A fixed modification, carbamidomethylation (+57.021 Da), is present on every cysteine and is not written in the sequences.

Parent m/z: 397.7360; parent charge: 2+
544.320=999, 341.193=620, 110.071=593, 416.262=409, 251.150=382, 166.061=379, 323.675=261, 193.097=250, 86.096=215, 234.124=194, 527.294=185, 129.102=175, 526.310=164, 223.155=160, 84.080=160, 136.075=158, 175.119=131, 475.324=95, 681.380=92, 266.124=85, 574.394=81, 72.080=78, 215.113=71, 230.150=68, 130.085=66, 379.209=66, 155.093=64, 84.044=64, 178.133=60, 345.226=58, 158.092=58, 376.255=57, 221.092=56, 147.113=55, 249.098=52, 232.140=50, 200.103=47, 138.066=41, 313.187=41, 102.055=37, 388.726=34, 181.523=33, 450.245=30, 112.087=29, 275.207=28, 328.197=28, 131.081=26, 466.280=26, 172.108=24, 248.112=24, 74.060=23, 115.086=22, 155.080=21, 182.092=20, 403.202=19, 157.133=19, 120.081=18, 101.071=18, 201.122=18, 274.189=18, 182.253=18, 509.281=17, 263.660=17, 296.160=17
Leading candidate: IHQAIGR
Posterior probability: 0.99
Mods: none | Molecular formula: C34H59N13O9 | Calculated monoisotopic mass: 793.4559 Da | Precursor mass error: +2.0 ppm | Backbone bonds with an ion: 6 of 6 | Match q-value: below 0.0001 | Species: Toxoplasma gondii | Observed mass: 793.457 Da
Assigned peaks: 84.044 [imm Q-NH3]; 86.096 [imm L/I]; 101.071 [imm Q]; 110.071 [imm H]; 112.087 [imm R-NH3]; 158.092 [y1-NH3]; 172.108 [internal-QA-CO]; 175.119 [y1]; 200.103 [internal-QA]; 215.113 [y2-NH3]; 223.155 [a2]; 232.140 [y2]; 251.150 [b2]; 266.124 [internal-HQ]; 313.187 [internal-QAI]; 328.197 [y3-NH3]; 341.193 [y6++]; 345.226 [y3]; 379.209 [b3]; 388.726 [precursor-H2O++]; 416.262 [y4]; 450.245 [b4]; 527.294 [y5-NH3]; 544.320 [y5]; 681.380 [y6]

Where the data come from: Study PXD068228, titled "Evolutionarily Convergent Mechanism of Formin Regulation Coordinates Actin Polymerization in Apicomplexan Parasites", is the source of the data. Sample origin: Toxoplasma gondii ME49. Conditions of this sample: strain: ME49; extract: in-gel tryptic digest. The peptides result from digestion with trypsin. The measurements were made on Orbitrap Eclipse.